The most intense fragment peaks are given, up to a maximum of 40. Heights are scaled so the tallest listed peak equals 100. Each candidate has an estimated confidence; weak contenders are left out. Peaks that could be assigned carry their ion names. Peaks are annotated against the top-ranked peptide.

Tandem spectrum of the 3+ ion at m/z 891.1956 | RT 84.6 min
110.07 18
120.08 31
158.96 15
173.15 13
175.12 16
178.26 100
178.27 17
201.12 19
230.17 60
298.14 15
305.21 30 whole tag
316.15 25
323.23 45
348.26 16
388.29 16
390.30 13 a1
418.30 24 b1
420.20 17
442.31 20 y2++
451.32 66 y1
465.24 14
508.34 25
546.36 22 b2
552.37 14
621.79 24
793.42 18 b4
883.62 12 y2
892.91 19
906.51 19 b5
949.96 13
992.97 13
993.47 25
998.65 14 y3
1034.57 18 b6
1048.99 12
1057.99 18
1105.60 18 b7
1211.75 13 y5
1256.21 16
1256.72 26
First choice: (+304.21)-LQSC(+57.02)LQALELNVDK(+304.21)K(+304.21) (prob. 99%)
Chemical formula: C99[13C]21H206N24[15N]6O34S | Calculated mass: 2670.5560 Da | Bond coverage: 10 of 14 | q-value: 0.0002 | Protein: FYVE and coiled-coil domain-containing protein 1 (Fyco1, Q8VDC1) | Taxon: Mus musculus | Stretches of unproven order: S3-C4, L8-L10, N11-V12

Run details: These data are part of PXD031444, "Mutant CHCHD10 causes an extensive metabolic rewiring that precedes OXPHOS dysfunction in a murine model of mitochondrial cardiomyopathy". Organism of origin: Mus musculus. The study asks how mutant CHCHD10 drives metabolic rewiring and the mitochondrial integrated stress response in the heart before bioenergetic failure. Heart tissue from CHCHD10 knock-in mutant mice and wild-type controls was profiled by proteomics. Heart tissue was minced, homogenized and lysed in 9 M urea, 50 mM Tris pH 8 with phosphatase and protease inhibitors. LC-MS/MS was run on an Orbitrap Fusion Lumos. Recorded for this sample: material: heart. The peptides result from digestion with trypsin. Instrument = Orbitrap Fusion Lumos; fragmentation = HCD.